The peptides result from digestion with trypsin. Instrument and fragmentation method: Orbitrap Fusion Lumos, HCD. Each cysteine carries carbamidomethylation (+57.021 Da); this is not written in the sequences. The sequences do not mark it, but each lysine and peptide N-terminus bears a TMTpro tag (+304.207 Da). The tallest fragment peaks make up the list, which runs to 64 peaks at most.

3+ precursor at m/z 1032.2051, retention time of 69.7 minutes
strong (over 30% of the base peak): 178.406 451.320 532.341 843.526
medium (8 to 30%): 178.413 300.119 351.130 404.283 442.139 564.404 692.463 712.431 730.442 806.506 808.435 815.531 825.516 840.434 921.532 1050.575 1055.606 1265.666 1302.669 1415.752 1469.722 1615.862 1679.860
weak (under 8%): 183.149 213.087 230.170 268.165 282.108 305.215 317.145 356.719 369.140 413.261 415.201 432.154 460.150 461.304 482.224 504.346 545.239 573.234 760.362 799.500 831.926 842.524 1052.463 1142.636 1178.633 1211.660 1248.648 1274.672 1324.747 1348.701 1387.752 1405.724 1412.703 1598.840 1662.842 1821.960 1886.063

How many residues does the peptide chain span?
Number of residues: 23.

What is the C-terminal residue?
K, lysine.

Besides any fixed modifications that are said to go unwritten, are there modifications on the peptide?
Yes, namely oxidation on M15.

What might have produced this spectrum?
VGAPTIPDSCLPLGM[+15.9949]SQEDNQLK
Certainty: 0.99
Close rivals: none

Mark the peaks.
451.320 (y1); 564.404 (y2); 692.463 (y3); 806.506 (y4); 921.532 (y5); 1050.575 (y6); 1178.633 (y7); 1265.666 (y8); 1412.703 (y9); 1469.722 (y10); 1679.860 (y12); 840.434 (y12^2); 404.283 (b1); 461.304 (b2); 532.341 (b3); 730.442 (b5); 843.526 (b6); 1055.606 (b8); 1142.636 (b9); 1302.669 (b10); 1415.752 (b11); 1248.648 (y8-NH3); 1348.701 (y9-CH4SO); 1405.724 (y10-CH4SO); 1615.862 (y12-CH4SO); 1662.842 (y12-NH3); 808.435 (y12-CH4SO^2); 831.926 (y12-NH3^2); 712.431 (b5-H2O); 825.516 (b6-H2O); 504.346 (a3); 815.531 (a6); 1274.672 (a10); 1387.752 (a11); 213.087 (int(PD)); 268.165 (int(PLG)); 282.108 (int(PDS-H2O)); 300.119 (int(PDS)); 415.201 (int(PLGM[+15.9949])); 460.150 (int(PDSC)); 573.234 (int(PDSCL)); 305.215 (whole tag)

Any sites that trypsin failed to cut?
It has none.

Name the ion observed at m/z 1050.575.
m/z 1050.575 is assigned as y6, that is, the last 6 residues (EDNQLK), charge 1+.